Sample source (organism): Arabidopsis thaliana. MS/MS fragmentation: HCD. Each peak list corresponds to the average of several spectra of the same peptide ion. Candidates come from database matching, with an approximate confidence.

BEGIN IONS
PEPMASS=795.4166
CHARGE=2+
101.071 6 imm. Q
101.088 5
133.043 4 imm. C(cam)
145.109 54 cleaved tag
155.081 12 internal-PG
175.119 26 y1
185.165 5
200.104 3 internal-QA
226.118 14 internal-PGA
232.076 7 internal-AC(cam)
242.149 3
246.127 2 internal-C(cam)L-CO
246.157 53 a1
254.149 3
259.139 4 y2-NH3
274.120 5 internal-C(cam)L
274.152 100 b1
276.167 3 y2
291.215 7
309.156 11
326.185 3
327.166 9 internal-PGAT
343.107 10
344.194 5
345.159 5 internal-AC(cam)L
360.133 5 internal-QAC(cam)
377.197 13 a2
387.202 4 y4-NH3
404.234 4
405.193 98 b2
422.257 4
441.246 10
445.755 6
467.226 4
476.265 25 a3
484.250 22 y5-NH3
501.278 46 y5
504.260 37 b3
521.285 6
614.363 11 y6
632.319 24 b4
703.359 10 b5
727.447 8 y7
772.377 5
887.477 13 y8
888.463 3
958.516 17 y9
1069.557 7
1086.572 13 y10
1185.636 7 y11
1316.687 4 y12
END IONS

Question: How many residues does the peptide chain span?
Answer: 13 residues in total.

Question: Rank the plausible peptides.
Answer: (itraq4)-EMVQAC(cam)LLPGATR - high

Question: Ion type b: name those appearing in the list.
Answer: b1, b2, b3, b4 and b5.

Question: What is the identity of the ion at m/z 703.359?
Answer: The identity of the m/z 703.359 peak is b5: the first 5 residues (EMVQA), charge 1+.

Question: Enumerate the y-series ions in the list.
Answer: y1, y2, y5, y6, y7, y8, y9, y10, y11 and y12.